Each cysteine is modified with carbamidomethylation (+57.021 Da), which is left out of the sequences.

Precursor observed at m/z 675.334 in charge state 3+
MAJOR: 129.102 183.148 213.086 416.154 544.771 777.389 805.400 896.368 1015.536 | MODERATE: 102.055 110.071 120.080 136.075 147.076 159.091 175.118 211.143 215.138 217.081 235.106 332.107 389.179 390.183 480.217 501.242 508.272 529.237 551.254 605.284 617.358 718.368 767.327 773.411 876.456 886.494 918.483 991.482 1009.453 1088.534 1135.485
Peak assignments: 175.118 y1 +R; 605.284 y5; 718.368 y6 +L; 805.400 y7 +S; 918.483 y8 +L; 1015.536 y9 +P; 508.272 y9^2; 480.217 b4; 551.254 b5 +A; 767.327 b7 +SE; 896.368 b8 +E; 1009.453 b9 +I; 102.055 E immonium; 110.071 H immonium
Rank 1: HNEVASEEIPLSLTEAER (0.99)
Modifications: none | Molecular formula: C85H138N24O33 | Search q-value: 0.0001 | Order taken from the database: H1-V4, S6-E7, T14-E17

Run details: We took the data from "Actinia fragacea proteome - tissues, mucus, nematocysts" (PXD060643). Sample from Actinia fragacea. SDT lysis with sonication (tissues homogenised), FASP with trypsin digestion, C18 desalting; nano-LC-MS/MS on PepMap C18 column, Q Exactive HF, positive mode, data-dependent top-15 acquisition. Recorded for this sample: extract: SDT buffer protein extract, trypsin digest. Enzyme: trypsin. MS instrument: Q Exactive HF | fragmentation: HCD.